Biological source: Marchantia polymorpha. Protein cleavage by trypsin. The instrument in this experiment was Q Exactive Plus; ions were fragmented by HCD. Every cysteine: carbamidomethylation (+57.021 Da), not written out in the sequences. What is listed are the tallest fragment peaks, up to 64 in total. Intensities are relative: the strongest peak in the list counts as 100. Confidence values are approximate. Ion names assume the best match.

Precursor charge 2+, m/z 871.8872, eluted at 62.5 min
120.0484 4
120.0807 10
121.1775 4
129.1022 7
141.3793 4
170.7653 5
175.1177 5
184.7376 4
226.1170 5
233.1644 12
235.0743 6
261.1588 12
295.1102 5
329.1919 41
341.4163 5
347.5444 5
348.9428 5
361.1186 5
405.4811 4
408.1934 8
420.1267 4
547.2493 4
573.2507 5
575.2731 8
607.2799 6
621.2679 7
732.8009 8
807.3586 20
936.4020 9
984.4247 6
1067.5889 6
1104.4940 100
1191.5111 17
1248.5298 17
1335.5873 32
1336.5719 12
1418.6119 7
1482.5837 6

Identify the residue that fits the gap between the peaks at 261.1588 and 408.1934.
The gap is 147.0346, which matches methionine (M) with oxidation, residue mass 147.0354.

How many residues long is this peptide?
16 residues long.

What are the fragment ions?
y1 +R	175.1177
y3 +GP	329.1919
y5 +YD	607.2799
y10	1104.4940
y11 +S	1191.5111
y12 +G	1248.5298
y13 +S	1335.5873
y14 +M(+15.99)	1482.5837
b2 +LF	261.1588
b3 +M(+15.99)	408.1934
b8	807.3586
b9 +E	936.4020
y14-CH4SO	1418.6119
y14-H2O(2+)	732.8009
b6-H2O	621.2679
a2	233.1644
internal M(+15.99)S	235.0743
internal FM(+15.99)	295.1102
immonium F	120.0807

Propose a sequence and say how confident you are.
- LFM(+15.99)SGSPAEAEYDGPR - 99%

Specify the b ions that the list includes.
b2, b3, b8 and b9.

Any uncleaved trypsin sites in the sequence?
Count: 0.

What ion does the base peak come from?
The peak at m/z 1104.4940 is y10: the last 10 residues (PAEAEYDGPR), charge 1+.

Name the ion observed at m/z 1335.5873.
The signal at m/z 1335.5873 is annotated y13: the last 13 residues (SGSPAEAEYDGPR), charge 1+.